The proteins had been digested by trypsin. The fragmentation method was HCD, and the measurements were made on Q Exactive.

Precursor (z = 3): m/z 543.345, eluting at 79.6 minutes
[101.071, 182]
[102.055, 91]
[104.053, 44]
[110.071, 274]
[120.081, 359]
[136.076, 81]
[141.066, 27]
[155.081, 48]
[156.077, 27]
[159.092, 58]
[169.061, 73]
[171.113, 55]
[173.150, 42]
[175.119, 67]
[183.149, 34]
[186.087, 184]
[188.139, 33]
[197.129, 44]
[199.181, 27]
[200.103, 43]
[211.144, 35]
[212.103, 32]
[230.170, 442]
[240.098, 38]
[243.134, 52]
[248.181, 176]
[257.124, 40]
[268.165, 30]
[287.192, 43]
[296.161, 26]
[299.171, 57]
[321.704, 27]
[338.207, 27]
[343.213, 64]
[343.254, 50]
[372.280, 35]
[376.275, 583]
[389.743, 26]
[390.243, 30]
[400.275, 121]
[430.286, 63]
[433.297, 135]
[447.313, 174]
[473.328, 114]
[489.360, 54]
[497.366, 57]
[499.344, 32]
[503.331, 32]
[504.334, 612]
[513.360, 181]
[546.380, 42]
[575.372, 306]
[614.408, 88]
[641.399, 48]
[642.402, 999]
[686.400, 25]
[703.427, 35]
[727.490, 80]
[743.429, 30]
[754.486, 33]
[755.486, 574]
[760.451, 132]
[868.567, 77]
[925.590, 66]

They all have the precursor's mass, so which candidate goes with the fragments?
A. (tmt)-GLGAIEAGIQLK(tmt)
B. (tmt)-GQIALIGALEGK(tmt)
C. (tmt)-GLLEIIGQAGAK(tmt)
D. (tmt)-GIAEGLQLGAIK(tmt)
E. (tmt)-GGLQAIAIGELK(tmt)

C, that is, (tmt)-GLLEIIGQAGAK(tmt). Matched b and y fragment ions: 4 for A, 3 for B, 13 for C, 4 for D and 3 for E.

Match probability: 0.99
What each peak is:
101.07: imm. Q
102.06: imm. E
171.11: int IG
186.09: int GQ
200.10: int QA
230.17: whole tag
243.13: int LE
257.12: int GQA
287.19: b1
299.17: int IGQ
372.28: a2
376.28: y1
400.28: b2
430.29: y2-17
447.31: y2
504.33: y3
513.36: b3
575.37: y4
614.41: a4
642.40: b4
686.40: y5-17
703.43: y5
727.49: a5
743.43: y6-17
755.49: b5
760.45: y6
868.57: b6
925.59: b7